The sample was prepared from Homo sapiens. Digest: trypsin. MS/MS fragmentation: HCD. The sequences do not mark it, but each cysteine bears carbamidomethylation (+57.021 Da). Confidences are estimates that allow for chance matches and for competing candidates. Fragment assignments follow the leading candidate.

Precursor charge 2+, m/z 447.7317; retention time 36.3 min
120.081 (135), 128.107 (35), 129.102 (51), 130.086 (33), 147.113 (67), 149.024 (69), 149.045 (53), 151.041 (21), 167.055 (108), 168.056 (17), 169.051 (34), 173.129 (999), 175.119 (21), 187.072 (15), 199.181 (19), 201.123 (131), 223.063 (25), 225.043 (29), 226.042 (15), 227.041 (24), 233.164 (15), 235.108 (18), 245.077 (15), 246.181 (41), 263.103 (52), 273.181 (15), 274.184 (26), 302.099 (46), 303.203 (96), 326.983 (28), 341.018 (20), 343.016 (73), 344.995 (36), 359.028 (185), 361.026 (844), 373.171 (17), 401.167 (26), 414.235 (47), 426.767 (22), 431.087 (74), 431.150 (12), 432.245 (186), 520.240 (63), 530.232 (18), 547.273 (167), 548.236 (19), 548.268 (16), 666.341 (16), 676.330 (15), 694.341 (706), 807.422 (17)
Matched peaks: 147.113 (y1 +K); 246.181 (y2 +V); 303.203 (y3 +G); 432.245 (y4 +Q[+0.9840]); 547.273 (y5 +D); 694.341 (y6 +F); 807.422 (y7 +L); 201.123 (b2 +SL); 129.102 (y1-H2O); 130.086 (y1-NH3); 414.235 (y4-H2O); 676.330 (y6-H2O); 173.129 (a2); 187.072 (int Q[+0.9840]G); 235.108 (int FD-CO); 245.077 (int DQ[+0.9840]); 263.103 (int FD); 302.099 (int DQ[+0.9840]G); 401.167 (int DQ[+0.9840]GV); 120.081 (imm(F))
ID: SLFDQ[+0.9840]GVK
Confidence in the match: firm, 99%
Chemical formula: C40H63N9O14
Monoisotopic mass: 893.4494 Da
Error: -0.7 ppm
Intensity explained: 59%
Bonds covered: 7 of 7
Order taken from the database: none